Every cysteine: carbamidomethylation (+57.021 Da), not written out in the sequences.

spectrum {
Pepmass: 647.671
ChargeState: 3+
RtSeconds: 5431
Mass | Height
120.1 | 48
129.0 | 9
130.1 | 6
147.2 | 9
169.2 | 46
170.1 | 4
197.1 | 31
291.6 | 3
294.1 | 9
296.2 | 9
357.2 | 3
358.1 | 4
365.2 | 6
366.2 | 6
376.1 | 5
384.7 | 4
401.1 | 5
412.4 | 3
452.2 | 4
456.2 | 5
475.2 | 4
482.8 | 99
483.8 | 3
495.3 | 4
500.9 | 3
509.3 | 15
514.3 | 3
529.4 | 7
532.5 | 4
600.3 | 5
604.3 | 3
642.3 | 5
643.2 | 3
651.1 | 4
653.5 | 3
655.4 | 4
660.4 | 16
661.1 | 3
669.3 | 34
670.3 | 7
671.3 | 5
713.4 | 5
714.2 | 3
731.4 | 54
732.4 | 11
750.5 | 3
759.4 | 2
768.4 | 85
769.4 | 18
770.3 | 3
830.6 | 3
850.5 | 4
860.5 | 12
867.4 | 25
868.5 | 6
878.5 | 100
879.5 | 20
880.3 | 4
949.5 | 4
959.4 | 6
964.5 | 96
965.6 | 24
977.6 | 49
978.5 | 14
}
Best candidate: KGTLEMAFVPVVCGSAFK (99%)
Mods: only the fixed ones; Molecular formula: C88H141N21O24S2; Calculated mass: 1939.9900 Da; Share of listed intensity explained: 81%; Bonds covered: 12 of 17; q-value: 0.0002; Source protein: Elongation factor G (fusA, A0A147J999); Observed mass: 1939.991 Da; Order not shown by the fragments: K1-E5, G14-S15
Peak labels: 120.1 [imm F]; 147.2 [y_1]; 169.2 [b_2-17]; 294.1 [y_2]; 365.2 [y_3]; 366.2 [b_7(2+)]; 384.7 [y_7(2+)]; 482.8 [y_9(2+)]; 509.3 [y_5]; 529.4 [b_5]; 532.5 [y_10(2+)]; 660.4 [b_6]; 669.3 [y_6]; 670.3 [y_6 isotope]; 713.4 [b_7-18]; 731.4 [b_7]; 732.4 [b_7 isotope]; 750.5 [y_7-18]; 768.4 [y_7]; 769.4 [y_7 isotope]; 860.5 [b_8-18]; 867.4 [y_8]; 868.5 [y_8 isotope]; 878.5 [b_8 or y_16(2+)]; 964.5 [y_9]; 965.6 [y_9 isotope]; 977.6 [b_9]; 978.5 [b_9 isotope]

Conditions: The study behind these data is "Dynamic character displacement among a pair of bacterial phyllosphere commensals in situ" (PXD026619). Species listed for the study: Rhizobium sp. Leaf68 and Sphingomonas sp. Leaf257. Two leaf commensal bacteria, Sphingomonas Leaf257 and Rhizobium Leaf68, were recovered from Arabidopsis phyllosphere after mono- or co-colonization and their proteomes compared. Growth on agar served as a reference to in planta conditions. The aim was to test whether co-occurrence shifts proteome allocation. Protein digestion was performed with trypsin. Acquisition details: instrument Orbitrap Fusion, fragmentation HCD. Fragments were measured at unit resolution, so match them within 0.5 m/z.